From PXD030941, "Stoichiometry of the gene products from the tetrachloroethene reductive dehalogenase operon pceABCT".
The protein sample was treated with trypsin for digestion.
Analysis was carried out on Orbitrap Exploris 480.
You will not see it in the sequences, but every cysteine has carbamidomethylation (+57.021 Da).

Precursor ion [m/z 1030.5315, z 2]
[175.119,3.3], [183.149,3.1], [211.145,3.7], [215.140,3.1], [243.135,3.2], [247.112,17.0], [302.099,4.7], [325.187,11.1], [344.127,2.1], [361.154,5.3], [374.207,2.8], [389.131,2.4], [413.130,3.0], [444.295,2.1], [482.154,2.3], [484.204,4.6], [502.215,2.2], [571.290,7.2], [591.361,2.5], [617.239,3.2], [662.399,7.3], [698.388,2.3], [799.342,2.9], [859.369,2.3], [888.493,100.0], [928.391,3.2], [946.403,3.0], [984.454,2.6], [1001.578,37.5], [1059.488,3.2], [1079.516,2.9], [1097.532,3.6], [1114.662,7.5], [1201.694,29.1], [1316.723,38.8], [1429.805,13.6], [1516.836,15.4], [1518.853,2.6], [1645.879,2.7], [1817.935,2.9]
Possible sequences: {"LEN[Deamidated]GESLDSLLPEAFAVVR": "95%"}
Formula: C91H146N22O32; Error: +0.5 ppm; Intensity explained: 79%; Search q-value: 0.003; Measured neutral mass: 2059.048 Da
Marked peaks:
mz,ion
175.119,y1
183.149,internal LP-CO
211.145,internal LP
215.140,a2
243.135,b2
302.099,internal EN[Deamidated]G
389.131,internal N[Deamidated]GES
444.295,y4
591.361,y5
662.399,y6
859.369,b8
888.493,y8
928.391,b9-H2O
946.403,b9
1001.578,y9
1059.488,b10
1114.662,y10
1201.694,y11
1316.723,y12
1429.805,y13
1516.836,y14
1645.879,y15
1817.935,y17